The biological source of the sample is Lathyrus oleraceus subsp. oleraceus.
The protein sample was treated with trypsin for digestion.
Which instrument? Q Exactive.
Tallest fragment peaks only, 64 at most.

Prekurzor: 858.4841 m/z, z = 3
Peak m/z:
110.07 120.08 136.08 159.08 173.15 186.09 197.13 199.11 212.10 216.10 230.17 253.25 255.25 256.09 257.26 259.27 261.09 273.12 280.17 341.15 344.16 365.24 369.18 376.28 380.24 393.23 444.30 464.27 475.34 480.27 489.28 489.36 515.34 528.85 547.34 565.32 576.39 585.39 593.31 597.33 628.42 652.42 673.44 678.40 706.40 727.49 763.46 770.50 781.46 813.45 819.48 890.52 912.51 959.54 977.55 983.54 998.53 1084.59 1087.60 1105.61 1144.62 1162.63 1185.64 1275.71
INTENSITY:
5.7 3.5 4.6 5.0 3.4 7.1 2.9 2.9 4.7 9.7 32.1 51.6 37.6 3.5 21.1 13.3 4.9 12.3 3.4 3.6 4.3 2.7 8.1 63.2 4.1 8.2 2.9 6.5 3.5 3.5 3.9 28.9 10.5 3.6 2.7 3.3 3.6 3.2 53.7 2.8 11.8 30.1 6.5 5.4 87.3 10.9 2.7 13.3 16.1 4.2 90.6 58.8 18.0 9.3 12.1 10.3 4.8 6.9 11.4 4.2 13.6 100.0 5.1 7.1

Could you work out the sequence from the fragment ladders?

The precursor at m/z 858.4841, charge 3+, has a neutral mass of 2572.430 Da.

y-ion ladder, read starting at the C-terminus, from H2O plus a proton (19.018):
y1 376.28: +357.26 = K(+229.16)
y2 489.36: +113.08 = L/I
y3 652.42: +163.06 = Y
y4 781.46: +129.04 = E
y5 912.51: +131.05 = M
y6 983.54: +71.03 = A
y7 1084.59: +101.05 = T
y8 1185.64: +101.05 = T
Last y -> MH+ (whole peptide): 1387.80 = a stretch that the mass alone does not identify

b ions, from the N-terminus, starting at a proton (1.007):
b1 393.23: +392.22 = Y with the terminal +229.16
b2 464.27: +71.04 = A
b3 593.31: +129.04 = E
b4 706.40: +113.09 = L/I
b5 819.48: +113.08 = L/I
b6 890.52: +71.04 = A
b7 977.55: +87.03 = S
b8 1105.61: +128.06 = Q
b9 1162.63: +57.02 = G
b10 1275.71: +113.08 = L/I

Given the precursor mass, the b ion at 1275.71 and the y ion at 1185.64 break bonds that are 113.10 apart: L/I

Match = [TMT6plex]-YAEILASQGLLTTAMEYLK[TMT6plex], mass (calc.) = 2572.423 Da. Note that the steps do not separate L from I.

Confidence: very strong
Fragment ions:
imm. Y 136.08
int. AS 159.08
int. QG 186.09
int. SQ 216.10
cleaved tag 230.17
int. ME 261.09
int. SQG 273.12
int. ASQG 344.16
a1+ 365.24
y1+ 376.28
b1+ 393.23
b2+ 464.27
y2+ 489.36
a3+ 565.32
b3+ 593.31
y3+ 652.42
a4+ 678.40
b4+ 706.40
y4-H2O+ 763.46
y4+ 781.46
b5+ 819.48
b6+ 890.52
y5+ 912.51
b7-H2O+ 959.54
b7+ 977.55
y6+ 983.54
y7+ 1084.59
b8-H2O+ 1087.60
b8+ 1105.61
b9-H2O+ 1144.62
b9+ 1162.63
y8+ 1185.64
b10+ 1275.71